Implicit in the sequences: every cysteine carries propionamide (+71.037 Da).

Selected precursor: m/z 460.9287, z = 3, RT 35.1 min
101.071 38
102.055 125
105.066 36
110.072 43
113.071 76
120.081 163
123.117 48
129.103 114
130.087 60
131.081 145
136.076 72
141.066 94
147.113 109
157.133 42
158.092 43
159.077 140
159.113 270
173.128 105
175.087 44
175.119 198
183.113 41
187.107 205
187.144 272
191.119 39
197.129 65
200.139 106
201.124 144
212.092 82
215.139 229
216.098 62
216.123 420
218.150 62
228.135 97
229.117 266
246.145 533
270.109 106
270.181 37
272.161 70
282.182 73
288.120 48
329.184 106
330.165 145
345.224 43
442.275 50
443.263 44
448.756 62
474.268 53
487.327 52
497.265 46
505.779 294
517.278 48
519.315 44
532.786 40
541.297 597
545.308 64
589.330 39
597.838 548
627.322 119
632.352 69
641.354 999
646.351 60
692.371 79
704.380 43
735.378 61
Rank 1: VSLANLRPNPGSR 99%
Mass error: +0.7 ppm
Explained intensity: 48%
Backbone bonds with an ion: 7 of 12
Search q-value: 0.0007
Order not fixed by the main ion series: L6-R7, P8-S12
Fragment assignments:
- y1-17, 158.09
- a2, 159.11
- internal-SL-28, 173.13
- y1, 175.12
- internal-SL-18, 183.11
- b2, 187.11
- internal-NL-28, 200.14
- internal-SL, 201.12
- internal-NL, 228.14
- internal-SLA, 272.16
- b3-18, 282.18
- y8^2, 448.76
- y9-17^2, 497.27
- y9^2, 505.78
- y10-17^2, 532.79
- y10^2, 541.30
- y11-17^2, 589.33
- y11^2, 597.84
- y6, 627.32
- y12-18^2, 632.35
- y12^2, 641.35
Likely also present: EVFAEAVR (2+, m/z 460.75): b2 229.12, y3 345.22, y4 474.27, y5 545.31, y6 692.37

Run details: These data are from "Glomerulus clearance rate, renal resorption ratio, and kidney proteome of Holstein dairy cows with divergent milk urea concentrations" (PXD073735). Species: Bos taurus. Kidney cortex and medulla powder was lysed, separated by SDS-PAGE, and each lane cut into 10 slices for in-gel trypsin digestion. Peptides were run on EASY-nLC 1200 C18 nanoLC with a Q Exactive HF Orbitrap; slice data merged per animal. Conditions of this sample: strain: German Holstein; material: kidney cortex and medulla; medium: total mixed ration, 15% crude protein. Digested with trypsin. Acquisition was done on Q Exactive HF.